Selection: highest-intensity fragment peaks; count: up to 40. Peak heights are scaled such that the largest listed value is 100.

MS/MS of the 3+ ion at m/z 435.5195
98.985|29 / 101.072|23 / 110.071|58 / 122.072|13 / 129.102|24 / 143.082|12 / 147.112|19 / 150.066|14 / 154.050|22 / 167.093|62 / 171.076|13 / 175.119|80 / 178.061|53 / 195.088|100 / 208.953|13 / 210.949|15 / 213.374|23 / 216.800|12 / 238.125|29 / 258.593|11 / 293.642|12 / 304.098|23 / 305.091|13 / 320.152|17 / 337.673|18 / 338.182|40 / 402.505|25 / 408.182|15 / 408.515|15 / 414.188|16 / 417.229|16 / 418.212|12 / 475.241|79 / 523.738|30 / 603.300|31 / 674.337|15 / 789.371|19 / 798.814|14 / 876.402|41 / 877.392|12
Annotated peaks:
| m/z | ion |
|---|---|
| 175.119 | y1 |
| 338.182 | y2 |
| 475.241 | y3 |
| 238.125 | y3++ |
| 603.300 | y4 |
| 674.337 | y5 |
| 337.673 | y5++ |
| 789.371 | y6 |
| 876.402 | y7 |
| 195.088 | b2 |
| 293.642 | y4-NH3++ |
| 167.093 | a2 |
| 414.188 | parent-CH4SO+++ |
| 101.072 | Q immonium |
| 110.071 | H immonium |
Proposed sequence: GHSM[Oxidation]SDAQHYR, probability 0.99
Mods: oxidation on M4
Chemical formula: C52H77N19O19S
Calculated monoisotopic mass: 1303.5364 Da
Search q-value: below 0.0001
Neutral mass: 1303.537 Da
Order taken from the database: G1-H2, S3-M4

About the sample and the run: Sample: Maribacter sp. MAR_2009_72. Experimental condition: strain: MAR_2009_72 (DSM 29384); material: cells; medium: HaHa_100V with 0.3 g/L casamino acids; treatment: galactose; dose: 2 g/L; time: harvest at OD600 0.25. Protease used: trypsin. Fragment spectra were generated by HCD and measured on Q Exactive HF.